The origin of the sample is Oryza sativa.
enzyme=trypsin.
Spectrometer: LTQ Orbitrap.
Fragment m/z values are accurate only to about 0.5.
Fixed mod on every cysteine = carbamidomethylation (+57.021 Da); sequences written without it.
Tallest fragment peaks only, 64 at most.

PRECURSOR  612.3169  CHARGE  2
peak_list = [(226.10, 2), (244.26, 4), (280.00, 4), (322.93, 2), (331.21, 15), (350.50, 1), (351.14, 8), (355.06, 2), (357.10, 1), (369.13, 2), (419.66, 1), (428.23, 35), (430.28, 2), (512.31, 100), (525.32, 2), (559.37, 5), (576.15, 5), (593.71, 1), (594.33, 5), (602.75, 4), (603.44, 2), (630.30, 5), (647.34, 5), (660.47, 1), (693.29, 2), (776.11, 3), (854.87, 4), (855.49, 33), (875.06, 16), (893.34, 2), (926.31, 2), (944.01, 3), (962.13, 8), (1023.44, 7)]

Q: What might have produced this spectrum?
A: EAPAPQAEVSPK [near certain, 99%]

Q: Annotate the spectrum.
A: y10++ 512.31, y8++ 428.23, y8 855.49, y3 331.21, b4-H2O 351.14, y10 1023.44, y5 559.37, b6-H2O 576.15, y6 630.30, b7-H2O 647.34, b6 594.33, b3-H2O 280.00, y2 244.26, y4 430.28, y9 926.31

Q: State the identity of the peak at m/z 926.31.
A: The ion observed at m/z 926.31 is y9. It represents the last 9 residues (APQAEVSPK), charge 1+.

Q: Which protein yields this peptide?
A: Proton pump-interactor BIP103 (BIP103, Q762B4), residues 417 to 428 (shared; other genes: 3).

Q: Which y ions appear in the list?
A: y2, y3, y4, y5, y6, y8, y9 and y10.

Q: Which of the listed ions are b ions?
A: b6.